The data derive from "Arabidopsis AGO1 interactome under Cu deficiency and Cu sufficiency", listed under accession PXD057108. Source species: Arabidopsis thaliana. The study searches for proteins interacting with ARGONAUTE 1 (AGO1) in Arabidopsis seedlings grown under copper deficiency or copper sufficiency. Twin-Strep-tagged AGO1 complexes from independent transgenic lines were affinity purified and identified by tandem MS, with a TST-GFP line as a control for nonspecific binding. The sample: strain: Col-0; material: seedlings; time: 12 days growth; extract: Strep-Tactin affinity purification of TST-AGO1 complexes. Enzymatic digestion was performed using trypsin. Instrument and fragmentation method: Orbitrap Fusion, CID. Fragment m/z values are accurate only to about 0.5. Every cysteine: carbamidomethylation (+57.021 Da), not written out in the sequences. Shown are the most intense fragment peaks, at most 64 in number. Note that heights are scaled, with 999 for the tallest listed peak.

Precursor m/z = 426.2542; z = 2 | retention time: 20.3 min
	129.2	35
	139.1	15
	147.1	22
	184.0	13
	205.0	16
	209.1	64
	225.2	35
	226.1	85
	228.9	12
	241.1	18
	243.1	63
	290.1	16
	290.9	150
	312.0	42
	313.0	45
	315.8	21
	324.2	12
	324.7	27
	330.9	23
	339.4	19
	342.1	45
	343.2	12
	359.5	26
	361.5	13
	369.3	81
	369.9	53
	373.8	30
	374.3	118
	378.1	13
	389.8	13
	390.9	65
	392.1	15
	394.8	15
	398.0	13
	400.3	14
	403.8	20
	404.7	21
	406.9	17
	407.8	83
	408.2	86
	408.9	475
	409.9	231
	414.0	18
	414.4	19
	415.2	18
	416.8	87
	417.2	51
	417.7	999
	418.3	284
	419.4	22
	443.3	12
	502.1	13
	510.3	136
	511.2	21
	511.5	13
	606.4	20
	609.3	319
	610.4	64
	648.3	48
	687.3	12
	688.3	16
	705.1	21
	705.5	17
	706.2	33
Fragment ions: {"147.1": "y1 +K", "510.3": "y4 +TYV", "609.3": "y5 +V", "369.3": "y6^2+ +K", "243.1": "b2 +NK", "342.1": "b3 +V", "606.4": "b5 +TY", "225.2": "b2-H2O", "226.1": "b2-NH3", "417.7": "precursor-H2O^2+", "511.2": "y4 M+1", "610.4": "y5 M+1"}
Best match: NKVTYVK
Match confidence: 0.99
Modified residues: none
Matched intensity: 43%
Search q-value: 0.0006
Order not fixed by the main ion series: T4-Y5